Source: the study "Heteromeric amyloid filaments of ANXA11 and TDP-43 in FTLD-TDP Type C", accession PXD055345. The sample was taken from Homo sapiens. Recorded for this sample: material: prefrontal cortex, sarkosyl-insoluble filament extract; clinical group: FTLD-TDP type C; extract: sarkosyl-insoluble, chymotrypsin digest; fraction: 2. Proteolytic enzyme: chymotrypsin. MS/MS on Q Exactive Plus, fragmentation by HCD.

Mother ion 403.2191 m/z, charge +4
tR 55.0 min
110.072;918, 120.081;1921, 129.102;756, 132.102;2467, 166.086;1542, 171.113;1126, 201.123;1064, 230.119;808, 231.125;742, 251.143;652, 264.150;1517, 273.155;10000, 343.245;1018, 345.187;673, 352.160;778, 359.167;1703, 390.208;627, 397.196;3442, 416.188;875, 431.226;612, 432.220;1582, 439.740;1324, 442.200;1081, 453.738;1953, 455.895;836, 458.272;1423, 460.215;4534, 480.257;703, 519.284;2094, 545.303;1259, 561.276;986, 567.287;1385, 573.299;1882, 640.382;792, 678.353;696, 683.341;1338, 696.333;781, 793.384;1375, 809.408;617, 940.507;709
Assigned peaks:
y1+ +L	132.102
y8+	940.507
y9++ +P	519.284
b3+ +SDR	359.167
b4+ +T	460.215
b5+ +I	573.299
b12++	683.341
b12+++	455.895
b4-H2O+	442.200
b10-H2O++	567.287
a4+	432.220
a5+	545.303
HVD internal	352.160
DKHV internal	480.257
PTDKHV internal	678.353
immonium H	110.072
Putative peptide: SDRTIPTDKHVDLL
How sure: 90%
PTMs: none; Chemical formula: C69H116N20O24; Share of listed intensity explained: 40%; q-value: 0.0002; Precursor neutral mass: 1608.847 Da; Residues whose order the peaks leave open: S1-R3, T7-D12